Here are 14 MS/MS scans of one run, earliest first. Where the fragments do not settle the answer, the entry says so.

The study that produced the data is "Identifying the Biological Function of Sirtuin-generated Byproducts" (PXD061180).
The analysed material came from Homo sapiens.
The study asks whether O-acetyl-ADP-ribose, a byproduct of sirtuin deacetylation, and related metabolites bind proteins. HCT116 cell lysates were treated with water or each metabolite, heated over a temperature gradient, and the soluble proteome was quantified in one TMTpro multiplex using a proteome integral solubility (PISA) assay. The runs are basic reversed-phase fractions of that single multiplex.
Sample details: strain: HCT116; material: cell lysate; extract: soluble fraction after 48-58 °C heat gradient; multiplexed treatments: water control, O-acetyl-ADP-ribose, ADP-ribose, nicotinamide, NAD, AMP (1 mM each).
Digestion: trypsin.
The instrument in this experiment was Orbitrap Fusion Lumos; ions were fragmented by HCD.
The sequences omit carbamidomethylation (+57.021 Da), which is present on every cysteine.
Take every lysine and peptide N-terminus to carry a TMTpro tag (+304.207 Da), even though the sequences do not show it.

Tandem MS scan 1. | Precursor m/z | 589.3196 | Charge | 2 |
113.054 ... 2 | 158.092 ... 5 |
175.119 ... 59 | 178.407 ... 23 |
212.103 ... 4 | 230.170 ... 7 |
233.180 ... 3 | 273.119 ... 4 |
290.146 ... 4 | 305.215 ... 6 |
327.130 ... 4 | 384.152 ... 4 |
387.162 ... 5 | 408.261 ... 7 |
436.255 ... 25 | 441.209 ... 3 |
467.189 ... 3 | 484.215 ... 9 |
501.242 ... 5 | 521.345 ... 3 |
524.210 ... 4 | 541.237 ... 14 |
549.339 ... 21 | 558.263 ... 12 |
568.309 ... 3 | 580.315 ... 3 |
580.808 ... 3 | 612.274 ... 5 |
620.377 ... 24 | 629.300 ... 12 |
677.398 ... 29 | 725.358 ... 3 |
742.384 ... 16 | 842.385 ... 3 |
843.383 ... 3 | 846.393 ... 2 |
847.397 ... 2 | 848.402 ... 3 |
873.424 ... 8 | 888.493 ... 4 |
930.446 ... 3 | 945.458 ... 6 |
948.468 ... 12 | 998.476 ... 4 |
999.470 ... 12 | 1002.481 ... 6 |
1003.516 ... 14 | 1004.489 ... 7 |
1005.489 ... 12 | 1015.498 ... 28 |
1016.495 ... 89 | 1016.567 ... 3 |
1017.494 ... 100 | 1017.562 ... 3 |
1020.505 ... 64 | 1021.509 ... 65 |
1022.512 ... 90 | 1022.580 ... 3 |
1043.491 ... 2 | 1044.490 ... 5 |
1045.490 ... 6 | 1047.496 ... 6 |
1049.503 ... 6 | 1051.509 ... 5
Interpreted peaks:
y1	175.12
y2	290.15
y4	501.24
y5	558.26
y6	629.30
y7	742.38
b1	436.26
b2	549.34
b3	620.38
b4	677.40
b6	888.49
b7	1003.52
y1-NH3	158.09
y2-NH3	273.12
y3-NH3	387.16
y4-NH3	484.22
y5-NH3	541.24
y6-NH3	612.27
y7-NH3	725.36
a1	408.26
a2	521.35
p-H2O²⁺	580.32
p-NH3²⁺	580.81
int PND	327.13
int GPND	384.15
whole tag	305.22
First choice: MLAGPNDR
Match confidence: almost certain
Chemical formula: C43[13C]7H85N13[15N]2O15S; Taxon: Homo sapiens; Cleavage: one end was not made by the enzyme

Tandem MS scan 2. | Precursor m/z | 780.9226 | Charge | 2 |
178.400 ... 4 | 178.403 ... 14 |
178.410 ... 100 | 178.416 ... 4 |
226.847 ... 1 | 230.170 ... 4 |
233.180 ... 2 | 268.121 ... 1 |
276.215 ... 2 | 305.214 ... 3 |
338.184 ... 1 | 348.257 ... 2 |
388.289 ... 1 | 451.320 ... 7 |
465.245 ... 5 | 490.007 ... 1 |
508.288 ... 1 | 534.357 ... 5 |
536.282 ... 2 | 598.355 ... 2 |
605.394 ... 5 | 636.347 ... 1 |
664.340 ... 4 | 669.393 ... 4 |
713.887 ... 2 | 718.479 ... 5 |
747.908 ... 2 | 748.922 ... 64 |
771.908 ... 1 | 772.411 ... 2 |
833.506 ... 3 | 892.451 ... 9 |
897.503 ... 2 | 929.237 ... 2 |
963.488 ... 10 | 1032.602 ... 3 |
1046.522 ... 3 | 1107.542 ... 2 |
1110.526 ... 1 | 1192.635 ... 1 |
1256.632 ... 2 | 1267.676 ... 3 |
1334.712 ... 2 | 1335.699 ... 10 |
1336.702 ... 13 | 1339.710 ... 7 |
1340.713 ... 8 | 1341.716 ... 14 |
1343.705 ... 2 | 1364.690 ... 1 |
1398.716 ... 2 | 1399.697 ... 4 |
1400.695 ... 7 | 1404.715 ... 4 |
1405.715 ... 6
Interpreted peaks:
y1	451.32
y2	598.36
y3	669.39
y5	897.50
b1	465.25
b2	536.28
b3	664.34
b5	892.45
b6	963.49
b7	1110.53
y2-CH4SO	534.36
y3-CH4SO	605.39
y4-CH4SO	718.48
y5-CH4SO	833.51
y7-CH4SO	1032.60
b7-CH4SO	1046.52
a2	508.29
a3	636.35
p-CH4SO²⁺	748.92
p-NH3²⁺	772.41
whole tag	305.21
First choice: CAQDLAM[+15.9949]K
Match confidence: more likely than not

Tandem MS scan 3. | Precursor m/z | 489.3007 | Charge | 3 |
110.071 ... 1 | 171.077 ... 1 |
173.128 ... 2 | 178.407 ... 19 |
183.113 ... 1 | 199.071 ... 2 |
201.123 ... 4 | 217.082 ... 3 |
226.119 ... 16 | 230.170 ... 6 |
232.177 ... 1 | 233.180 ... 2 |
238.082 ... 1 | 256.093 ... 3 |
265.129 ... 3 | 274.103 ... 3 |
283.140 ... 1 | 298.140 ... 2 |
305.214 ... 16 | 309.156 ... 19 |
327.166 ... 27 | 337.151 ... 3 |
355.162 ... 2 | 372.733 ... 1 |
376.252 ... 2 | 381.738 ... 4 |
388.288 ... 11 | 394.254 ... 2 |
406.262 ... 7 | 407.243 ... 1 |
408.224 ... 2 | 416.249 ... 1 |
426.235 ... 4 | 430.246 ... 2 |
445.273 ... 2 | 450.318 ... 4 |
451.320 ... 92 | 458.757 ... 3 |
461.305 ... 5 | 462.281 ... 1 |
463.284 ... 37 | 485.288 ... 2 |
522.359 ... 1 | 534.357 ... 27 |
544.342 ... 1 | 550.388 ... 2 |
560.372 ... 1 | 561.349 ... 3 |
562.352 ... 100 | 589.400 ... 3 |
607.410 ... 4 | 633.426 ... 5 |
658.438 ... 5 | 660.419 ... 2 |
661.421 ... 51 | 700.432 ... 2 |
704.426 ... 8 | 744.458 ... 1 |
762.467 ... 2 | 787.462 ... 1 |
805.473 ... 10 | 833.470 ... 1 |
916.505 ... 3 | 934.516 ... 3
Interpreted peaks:
y1	451.32
y2	550.39
y3	607.41
y4	704.43
y5	805.47
b1	406.26
b2	463.28
b3	562.35
b4	661.42
b5	762.47
b7	916.51
y3-H2O	589.40
y5-H2O	787.46
b2-H2O	445.27
b3-H2O	544.34
b5-H2O	744.46
a3	534.36
a4	633.43
int TD[-18.0106]-CO	171.08
int VT-CO	173.13
int VT-H2O	183.11
int TD[-18.0106]	199.07
int VT	201.12
int TD[-18.0106]G-H2O	238.08
int TD[-18.0106]G	256.09
int VTD[-18.0106]	298.14
int VTD[-18.0106]G	355.16
whole tag	305.21
First choice: TGVVTD[-18.0106]GVK
Match confidence: highly likely
Chemical formula: C53[13C]14H114N12[15N]4O19; Taxon: Homo sapiens

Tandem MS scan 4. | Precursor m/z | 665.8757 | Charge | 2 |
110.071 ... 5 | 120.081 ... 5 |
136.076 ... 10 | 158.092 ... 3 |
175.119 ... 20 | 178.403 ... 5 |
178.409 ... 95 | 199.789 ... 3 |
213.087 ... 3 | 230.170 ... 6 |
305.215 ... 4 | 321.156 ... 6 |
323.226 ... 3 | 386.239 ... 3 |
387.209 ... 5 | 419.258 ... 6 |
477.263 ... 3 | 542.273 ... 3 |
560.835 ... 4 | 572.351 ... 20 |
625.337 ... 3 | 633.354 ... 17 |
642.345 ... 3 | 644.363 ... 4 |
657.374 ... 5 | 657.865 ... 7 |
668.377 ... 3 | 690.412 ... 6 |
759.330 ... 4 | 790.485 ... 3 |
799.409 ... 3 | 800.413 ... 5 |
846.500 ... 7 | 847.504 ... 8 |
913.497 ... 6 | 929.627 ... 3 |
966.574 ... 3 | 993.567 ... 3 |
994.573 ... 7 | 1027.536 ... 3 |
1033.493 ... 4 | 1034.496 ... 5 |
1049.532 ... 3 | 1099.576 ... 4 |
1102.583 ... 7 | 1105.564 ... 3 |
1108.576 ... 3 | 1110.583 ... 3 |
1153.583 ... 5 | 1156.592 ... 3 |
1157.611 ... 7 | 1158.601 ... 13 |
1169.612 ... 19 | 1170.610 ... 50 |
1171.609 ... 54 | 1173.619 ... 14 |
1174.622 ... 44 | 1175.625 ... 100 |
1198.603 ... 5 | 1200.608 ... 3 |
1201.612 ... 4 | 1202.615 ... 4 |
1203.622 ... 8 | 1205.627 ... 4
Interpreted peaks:
y1	175.12
y4	542.27
y7	799.41
b1	419.26
b4	690.41
b6	846.50
b7	993.57
y1-NH3	158.09
y2-NH3	321.16
imm. F	120.08
imm. Y	136.08
whole tag	305.22
First choice: NLGTVGFYR
Match confidence: highly likely
Chemical formula: C55[13C]7H96N14[15N]2O16; Taxon: Homo sapiens; Cleavage: one end was not made by the enzyme

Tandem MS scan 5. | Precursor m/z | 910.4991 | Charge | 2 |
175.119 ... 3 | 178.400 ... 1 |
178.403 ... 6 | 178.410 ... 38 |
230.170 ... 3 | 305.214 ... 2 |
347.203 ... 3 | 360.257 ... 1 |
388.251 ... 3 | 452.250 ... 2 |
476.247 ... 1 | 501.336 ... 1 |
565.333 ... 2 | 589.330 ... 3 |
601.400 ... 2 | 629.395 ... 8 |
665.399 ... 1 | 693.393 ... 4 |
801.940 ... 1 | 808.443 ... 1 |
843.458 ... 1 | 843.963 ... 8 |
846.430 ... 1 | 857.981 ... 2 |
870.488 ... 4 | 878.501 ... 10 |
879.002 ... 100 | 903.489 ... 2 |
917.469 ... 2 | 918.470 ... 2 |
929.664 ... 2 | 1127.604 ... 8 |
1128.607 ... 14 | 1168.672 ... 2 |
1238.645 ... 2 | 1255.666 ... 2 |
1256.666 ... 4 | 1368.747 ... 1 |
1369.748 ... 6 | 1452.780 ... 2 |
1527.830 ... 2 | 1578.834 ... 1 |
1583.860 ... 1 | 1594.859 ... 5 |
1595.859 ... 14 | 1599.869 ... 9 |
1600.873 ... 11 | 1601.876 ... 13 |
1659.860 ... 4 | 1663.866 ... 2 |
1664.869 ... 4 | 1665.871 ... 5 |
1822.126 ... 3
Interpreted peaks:
y1	175.12
y3	347.20
y4	476.25
y5	589.33
y7	846.43
y8	917.47
y10	1127.60
y11	1255.67
y12	1368.75
b1	452.25
b2	565.33
b3	693.39
y11-NH3	1238.65
b2-CH4SO	501.34
b3-CH4SO	629.40
a3	665.40
p-CH4SO²⁺	878.50
whole tag	305.21
y8 M+1	918.47
First choice: M[+15.9949]LQPLAQELEATR
Match confidence: highly likely
Chemical formula: C72[13C]7H135N19[15N]2O25S; Taxon: Homo sapiens; Cleavage: one end was not made by the enzyme

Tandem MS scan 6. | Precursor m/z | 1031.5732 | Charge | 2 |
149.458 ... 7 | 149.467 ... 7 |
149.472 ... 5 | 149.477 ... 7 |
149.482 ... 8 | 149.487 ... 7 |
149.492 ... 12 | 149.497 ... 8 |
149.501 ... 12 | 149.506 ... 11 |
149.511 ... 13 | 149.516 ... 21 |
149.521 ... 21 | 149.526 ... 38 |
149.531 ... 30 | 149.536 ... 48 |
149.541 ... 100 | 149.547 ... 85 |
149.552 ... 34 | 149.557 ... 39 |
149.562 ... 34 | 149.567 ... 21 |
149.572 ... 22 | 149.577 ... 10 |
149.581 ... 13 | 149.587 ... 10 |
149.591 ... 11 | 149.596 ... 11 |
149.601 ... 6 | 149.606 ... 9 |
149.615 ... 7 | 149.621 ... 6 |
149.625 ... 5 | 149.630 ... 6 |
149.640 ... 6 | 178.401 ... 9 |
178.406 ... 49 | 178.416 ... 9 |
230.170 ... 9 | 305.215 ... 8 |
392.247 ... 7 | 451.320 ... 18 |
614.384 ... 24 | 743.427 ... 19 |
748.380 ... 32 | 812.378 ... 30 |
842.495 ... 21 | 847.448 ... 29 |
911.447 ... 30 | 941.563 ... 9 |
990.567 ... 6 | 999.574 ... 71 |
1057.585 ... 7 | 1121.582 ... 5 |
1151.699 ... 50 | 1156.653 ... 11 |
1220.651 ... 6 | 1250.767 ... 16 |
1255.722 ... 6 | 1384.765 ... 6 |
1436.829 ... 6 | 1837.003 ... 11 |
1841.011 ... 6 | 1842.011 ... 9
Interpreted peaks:
y1	451.32
y2	614.38
y3	743.43
y4	842.50
y5	941.56
y7	1151.70
y8	1250.77
y10	1436.83
b1	392.25
b5	812.38
b6	911.45
b8	1121.58
b9	1220.65
b5-CH4SO	748.38
b6-CH4SO	847.45
b8-CH4SO	1057.59
b9-CH4SO	1156.65
b10-CH4SO	1255.72
b11-CH4SO	1384.77
p-CH4SO²⁺	999.57
whole tag	305.22
First choice: SM[+15.9949]SADVPLVVEYK
Match confidence: almost certain
Chemical formula: C80[13C]14H154N16[15N]4O28S; Taxon: Homo sapiens; Cleavage: one end was not made by the enzyme

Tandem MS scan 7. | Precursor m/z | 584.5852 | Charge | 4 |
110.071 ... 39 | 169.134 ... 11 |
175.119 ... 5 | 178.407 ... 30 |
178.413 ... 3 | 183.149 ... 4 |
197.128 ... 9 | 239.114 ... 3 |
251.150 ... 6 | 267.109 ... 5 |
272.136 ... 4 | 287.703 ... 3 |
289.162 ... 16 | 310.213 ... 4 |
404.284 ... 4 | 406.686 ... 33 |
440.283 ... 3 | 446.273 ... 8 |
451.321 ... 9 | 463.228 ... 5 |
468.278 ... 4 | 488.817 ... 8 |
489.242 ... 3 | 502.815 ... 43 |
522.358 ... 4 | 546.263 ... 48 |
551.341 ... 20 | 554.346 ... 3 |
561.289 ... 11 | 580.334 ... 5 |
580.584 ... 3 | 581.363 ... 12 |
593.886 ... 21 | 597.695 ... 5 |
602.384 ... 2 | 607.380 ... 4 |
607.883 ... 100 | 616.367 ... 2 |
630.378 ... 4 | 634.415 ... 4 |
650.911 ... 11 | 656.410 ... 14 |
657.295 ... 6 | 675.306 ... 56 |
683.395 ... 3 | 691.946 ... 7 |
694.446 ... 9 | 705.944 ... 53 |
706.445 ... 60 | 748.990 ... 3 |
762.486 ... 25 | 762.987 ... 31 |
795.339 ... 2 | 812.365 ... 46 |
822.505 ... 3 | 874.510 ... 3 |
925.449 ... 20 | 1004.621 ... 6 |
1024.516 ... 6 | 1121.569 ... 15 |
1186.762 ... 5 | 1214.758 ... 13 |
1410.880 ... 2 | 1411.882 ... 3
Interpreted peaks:
y1	175.12
y2	289.16
y4	489.24
y5	546.26
y6	675.31
y7	812.37
y7²⁺	406.69
y8	925.45
y8²⁺	463.23
y9	1024.52
y10	1121.57
y10²⁺	561.29
b2²⁺	287.70
b5²⁺	446.27
b6	1004.62
b6²⁺	502.82
b7²⁺	551.34
b8	1214.76
b8²⁺	607.88
b9²⁺	656.41
b10	1410.88
b10²⁺	705.94
b11²⁺	762.49
b12³⁺	554.35
b14³⁺	616.37
y2-NH3	272.14
y6-H2O	657.30
y7-NH3	795.34
b5-NH3	874.51
b12-NH3²⁺	822.51
a8	1186.76
p-NH3⁴⁺	580.33
int PV-CO	169.13
int PV	197.13
int HE-CO	239.11
int LH	251.15
int HE	267.11
int IPV	310.21
imm. H	110.07
p-NH3⁴⁺ M+1	580.58
b10²⁺ M+1	706.45
b11²⁺ M+1	762.99
b10 M+1	1411.88
First choice: LRPGYIPIPVLHEGAENR
Match confidence: almost certain
Chemical formula: C100[13C]7H172N28[15N]2O28; Taxon: Homo sapiens; Cleavage: one end was not made by the enzyme

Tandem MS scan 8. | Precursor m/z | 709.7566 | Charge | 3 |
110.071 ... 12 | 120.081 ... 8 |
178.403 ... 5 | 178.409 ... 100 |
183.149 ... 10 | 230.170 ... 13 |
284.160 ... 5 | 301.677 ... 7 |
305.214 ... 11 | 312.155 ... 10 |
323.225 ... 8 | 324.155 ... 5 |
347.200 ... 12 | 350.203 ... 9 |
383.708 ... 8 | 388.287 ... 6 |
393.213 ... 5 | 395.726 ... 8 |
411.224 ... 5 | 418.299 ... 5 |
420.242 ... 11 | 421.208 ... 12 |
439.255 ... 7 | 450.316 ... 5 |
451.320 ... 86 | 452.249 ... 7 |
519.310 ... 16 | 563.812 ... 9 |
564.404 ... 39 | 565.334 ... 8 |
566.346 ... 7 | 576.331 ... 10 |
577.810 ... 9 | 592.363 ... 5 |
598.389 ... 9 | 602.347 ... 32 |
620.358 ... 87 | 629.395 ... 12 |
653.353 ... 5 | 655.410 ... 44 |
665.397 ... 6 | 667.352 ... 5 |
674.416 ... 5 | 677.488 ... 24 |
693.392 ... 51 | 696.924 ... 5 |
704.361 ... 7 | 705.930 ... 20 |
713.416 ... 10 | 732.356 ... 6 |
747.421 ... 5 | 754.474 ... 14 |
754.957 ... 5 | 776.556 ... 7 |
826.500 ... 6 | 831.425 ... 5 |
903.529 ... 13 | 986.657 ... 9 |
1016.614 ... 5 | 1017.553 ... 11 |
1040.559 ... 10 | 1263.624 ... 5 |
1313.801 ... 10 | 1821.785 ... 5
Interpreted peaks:
y1	451.32
y2	564.40
y3	677.49
y4	776.56
y6	986.66
y9	1313.80
y10²⁺	705.93
b1	420.24
b2	519.31
b3	620.36
b7	1040.56
y10-H2O²⁺	696.92
b3-H2O	602.35
a3	592.36
int TE[-18.0106]V	312.16
int PPE	324.16
int TPPP	393.21
int TE[-18.0106]VV	411.22
int PPPE	421.21
whole tag	305.21
First choice: DVTPPPETE[-18.0106]VVLIK
Match confidence: about even
Alternative assignments: DVTPPPET[-18.0106]EVVLIK (about even)
The fragments leave the site open.
Taxon: Homo sapiens

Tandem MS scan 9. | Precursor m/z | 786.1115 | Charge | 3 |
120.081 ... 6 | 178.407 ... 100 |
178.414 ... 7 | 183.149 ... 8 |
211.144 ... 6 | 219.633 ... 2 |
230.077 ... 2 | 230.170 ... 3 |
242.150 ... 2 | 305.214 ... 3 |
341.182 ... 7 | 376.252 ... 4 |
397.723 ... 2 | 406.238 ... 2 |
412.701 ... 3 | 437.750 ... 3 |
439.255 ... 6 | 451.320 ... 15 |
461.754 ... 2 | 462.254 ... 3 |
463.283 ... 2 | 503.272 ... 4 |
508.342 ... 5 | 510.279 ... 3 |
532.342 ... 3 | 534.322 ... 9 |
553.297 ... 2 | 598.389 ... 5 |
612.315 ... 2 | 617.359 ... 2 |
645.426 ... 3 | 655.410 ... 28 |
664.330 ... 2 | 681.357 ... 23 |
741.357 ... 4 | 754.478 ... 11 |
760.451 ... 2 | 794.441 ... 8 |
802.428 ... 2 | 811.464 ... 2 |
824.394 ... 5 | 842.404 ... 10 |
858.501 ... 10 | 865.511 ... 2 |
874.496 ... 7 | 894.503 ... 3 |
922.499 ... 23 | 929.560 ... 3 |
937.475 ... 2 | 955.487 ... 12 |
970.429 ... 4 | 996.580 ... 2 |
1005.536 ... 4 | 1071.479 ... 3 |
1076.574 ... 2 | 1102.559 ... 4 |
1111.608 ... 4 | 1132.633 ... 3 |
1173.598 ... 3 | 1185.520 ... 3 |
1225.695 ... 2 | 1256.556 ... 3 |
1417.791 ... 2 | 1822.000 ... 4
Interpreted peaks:
y1	451.32
y2	598.39
y3	655.41
y4	754.48
y6	996.58
y7	1111.61
b1	376.25
b2	463.28
b3	534.32
b4	681.36
b5	794.44
b6	922.50
b8	1132.63
y5-NH3	865.51
y10-NH3	1417.79
b4-CH4SO	617.36
b6-CH4SO	858.50
a6	894.50
int PLLD	439.26
int PLLDN	553.30
imm. F	120.08
whole tag	305.21
First choice: ASAM[+15.9949]LQPLLDNQVGFK
Match confidence: almost certain
Chemical formula: C93[13C]14H176N22[15N]4O30S; Taxon: Homo sapiens; Cleavage: one end was not made by the enzyme

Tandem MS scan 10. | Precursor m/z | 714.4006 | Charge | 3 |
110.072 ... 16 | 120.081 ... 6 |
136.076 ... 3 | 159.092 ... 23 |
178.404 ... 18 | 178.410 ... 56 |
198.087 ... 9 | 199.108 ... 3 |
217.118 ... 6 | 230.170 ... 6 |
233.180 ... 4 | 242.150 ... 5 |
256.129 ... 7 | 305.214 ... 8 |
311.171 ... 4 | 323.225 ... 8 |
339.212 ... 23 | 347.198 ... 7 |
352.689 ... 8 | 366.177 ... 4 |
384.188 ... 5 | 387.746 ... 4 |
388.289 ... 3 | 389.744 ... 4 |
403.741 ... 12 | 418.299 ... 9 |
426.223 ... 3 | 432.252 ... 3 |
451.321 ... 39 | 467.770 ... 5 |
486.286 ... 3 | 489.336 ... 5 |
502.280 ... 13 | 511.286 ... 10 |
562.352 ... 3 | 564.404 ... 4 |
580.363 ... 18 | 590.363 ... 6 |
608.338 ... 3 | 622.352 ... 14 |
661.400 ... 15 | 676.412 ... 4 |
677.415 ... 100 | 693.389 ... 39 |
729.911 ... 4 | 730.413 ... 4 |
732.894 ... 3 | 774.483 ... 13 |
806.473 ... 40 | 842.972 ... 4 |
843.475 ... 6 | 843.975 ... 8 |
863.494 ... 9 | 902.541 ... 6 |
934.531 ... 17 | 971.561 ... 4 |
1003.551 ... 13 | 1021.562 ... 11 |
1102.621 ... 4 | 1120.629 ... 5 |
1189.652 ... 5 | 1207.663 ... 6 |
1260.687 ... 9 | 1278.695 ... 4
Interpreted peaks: none
First choice: unknown

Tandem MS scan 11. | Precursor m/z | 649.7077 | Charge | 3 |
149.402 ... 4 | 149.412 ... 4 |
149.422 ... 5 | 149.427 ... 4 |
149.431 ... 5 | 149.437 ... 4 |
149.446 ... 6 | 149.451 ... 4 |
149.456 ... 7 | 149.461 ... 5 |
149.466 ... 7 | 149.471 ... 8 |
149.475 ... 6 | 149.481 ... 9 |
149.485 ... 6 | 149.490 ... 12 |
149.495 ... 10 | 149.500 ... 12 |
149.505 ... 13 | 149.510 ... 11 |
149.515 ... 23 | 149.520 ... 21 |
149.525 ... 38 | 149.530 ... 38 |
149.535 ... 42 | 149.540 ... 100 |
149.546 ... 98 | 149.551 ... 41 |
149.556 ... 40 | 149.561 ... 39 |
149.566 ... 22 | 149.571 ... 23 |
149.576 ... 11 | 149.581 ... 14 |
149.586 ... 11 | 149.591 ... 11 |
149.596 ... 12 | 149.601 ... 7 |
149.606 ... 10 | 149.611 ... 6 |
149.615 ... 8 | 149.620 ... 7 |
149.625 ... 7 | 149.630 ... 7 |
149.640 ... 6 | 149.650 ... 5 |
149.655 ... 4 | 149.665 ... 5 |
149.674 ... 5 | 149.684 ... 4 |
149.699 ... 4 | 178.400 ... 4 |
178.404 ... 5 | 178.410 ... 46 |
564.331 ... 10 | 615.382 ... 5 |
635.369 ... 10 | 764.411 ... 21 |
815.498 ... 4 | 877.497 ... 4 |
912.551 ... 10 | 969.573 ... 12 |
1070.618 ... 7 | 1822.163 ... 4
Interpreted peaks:
y5	615.38
y7	815.50
y8	912.55
y9	969.57
y10	1070.62
b3	564.33
b4	635.37
b5	764.41
b6	877.50
First choice: STAAELTGPSLVEVLR
Match confidence: highly likely
Chemical formula: C79[13C]7H148N20[15N]2O28; Taxon: Homo sapiens; Cleavage: one end was not made by the enzyme

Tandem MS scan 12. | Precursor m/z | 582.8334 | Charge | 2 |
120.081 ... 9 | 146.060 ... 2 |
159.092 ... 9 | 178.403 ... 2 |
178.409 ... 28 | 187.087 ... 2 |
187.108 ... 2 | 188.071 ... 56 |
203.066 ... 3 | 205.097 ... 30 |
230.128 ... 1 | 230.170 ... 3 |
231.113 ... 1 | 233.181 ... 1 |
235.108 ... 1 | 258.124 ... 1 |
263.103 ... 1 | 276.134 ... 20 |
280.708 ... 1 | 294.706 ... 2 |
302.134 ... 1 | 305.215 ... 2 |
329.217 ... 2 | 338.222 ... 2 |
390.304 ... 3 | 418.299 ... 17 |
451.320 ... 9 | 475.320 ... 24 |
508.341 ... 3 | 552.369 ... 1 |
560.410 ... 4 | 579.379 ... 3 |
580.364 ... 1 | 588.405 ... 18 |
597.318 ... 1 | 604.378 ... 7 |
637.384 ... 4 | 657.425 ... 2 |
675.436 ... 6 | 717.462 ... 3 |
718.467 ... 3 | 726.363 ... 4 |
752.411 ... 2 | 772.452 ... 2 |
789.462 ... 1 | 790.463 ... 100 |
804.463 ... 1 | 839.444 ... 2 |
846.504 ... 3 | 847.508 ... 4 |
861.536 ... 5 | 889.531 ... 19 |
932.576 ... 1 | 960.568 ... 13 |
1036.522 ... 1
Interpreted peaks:
y1	205.10
y2	276.13
b1	418.30
b2	475.32
b3	588.41
b4	675.44
b5	790.46
b6	889.53
b7	960.57
y1-H2O	187.09
y2-H2O	258.12
b4-H2O	657.43
b5-H2O	772.45
a1	390.30
a3	560.41
a6	861.54
a7	932.58
int SD	203.07
int SDV	302.13
imm. W	159.09
whole tag	305.22
First choice: LGISDVAW
Match confidence: almost certain
Chemical formula: C48[13C]7H86N10[15N]2O15; Taxon: Homo sapiens; Cleavage: one end was not made by the enzyme

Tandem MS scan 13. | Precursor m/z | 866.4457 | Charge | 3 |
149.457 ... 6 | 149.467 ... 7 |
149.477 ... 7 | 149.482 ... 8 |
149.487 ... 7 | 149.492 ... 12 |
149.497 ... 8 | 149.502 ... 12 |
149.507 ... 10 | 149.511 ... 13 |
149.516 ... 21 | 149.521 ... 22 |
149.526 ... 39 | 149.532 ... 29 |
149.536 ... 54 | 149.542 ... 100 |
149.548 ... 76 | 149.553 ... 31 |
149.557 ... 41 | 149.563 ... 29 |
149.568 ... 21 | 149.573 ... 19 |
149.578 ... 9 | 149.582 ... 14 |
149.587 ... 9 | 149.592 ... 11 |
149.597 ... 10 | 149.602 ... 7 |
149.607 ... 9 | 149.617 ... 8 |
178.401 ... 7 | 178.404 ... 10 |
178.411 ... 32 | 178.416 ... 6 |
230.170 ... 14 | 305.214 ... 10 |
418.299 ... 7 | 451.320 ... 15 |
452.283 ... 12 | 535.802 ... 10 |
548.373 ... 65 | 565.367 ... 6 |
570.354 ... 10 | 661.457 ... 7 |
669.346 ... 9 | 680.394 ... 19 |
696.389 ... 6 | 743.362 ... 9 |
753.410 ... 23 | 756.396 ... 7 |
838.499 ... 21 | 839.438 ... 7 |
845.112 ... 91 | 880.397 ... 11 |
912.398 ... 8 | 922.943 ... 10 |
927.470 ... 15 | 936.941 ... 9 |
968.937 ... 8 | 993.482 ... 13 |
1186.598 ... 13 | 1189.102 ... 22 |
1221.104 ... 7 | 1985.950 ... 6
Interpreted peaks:
y1	451.32
y2	548.37
y3	661.46
b1	452.28
b2	565.37
b3	680.39
b15-CH4SO	1985.95
p-CH4SO³⁺	845.11
whole tag	305.21
First choice: FLDGNEM[+15.9949]TLADCNLLPK with a sodium ion in place of a proton (+21.982 Da); the site is not settled
Match confidence: about even

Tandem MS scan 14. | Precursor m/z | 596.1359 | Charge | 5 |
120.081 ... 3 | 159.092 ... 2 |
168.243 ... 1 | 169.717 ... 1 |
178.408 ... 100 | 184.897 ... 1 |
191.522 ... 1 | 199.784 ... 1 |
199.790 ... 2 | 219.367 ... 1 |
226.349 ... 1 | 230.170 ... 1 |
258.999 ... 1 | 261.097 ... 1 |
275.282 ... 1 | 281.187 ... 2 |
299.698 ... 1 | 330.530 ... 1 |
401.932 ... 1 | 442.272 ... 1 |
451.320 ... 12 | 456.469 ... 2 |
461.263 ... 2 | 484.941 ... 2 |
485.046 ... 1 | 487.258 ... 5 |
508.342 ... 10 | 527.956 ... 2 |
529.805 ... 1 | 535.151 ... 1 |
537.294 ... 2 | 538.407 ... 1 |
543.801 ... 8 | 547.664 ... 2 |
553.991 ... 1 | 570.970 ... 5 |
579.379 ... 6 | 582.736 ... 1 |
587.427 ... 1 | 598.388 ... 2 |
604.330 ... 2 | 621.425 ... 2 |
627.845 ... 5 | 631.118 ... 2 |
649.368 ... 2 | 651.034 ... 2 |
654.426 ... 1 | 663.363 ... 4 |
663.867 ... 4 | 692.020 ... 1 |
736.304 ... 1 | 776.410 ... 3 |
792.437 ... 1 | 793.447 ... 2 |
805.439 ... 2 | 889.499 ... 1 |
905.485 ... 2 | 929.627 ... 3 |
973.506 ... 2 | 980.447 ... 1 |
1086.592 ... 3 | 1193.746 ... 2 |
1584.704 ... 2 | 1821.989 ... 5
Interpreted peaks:
y1	451.32
y2	508.34
y3	621.43
b1	442.27
b3	654.43
b6	973.51
b6²⁺	487.26
b7	1086.59
b7²⁺	543.80
b9²⁺	627.85
b10²⁺	663.36
b13²⁺	805.44
imm. F	120.08
b10²⁺ M+1	663.87
First choice: HLVM[+15.9949]GDIPAAVNAFQEAASLLGK
Match confidence: highly likely
Chemical formula: C121[13C]14H220N30[15N]4O38S; Taxon: Homo sapiens